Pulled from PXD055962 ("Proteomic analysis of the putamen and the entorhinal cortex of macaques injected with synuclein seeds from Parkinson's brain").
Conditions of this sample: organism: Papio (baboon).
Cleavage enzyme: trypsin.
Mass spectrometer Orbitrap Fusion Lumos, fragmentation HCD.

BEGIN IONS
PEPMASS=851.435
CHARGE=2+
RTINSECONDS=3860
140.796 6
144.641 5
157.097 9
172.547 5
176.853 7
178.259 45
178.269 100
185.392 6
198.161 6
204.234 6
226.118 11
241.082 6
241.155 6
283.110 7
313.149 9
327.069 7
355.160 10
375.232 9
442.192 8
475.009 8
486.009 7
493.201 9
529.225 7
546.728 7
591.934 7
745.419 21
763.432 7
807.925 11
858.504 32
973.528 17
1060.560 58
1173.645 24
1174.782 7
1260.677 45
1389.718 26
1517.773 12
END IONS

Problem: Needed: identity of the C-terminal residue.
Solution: Arginine (R)

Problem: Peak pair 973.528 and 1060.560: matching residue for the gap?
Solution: The distance between the peaks is 87.032, which fits the residue mass of serine (S), 87.032.

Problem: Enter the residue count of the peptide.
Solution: Its length is 16 residues.

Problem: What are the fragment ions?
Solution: y3 375.232; y7 745.419; y8 858.504; y9 973.528; y10 1060.560; y11 1173.645; y12 1260.677; y13 1389.718; y14 1517.773; y15^2 807.925; b3 313.149; b4 442.192; b5 529.225; a2 157.097; PQ internal 226.118; PQE internal 355.160

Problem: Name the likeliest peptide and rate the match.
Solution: SPQESLSDLGAIESLR, probability 0.99

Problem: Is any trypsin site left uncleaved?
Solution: No missed sites.

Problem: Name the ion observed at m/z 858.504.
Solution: Assignment for m/z 858.504: y8, i.e. the last 8 residues (LGAIESLR), charge 1+.

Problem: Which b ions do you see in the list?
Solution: b3, b4 and b5.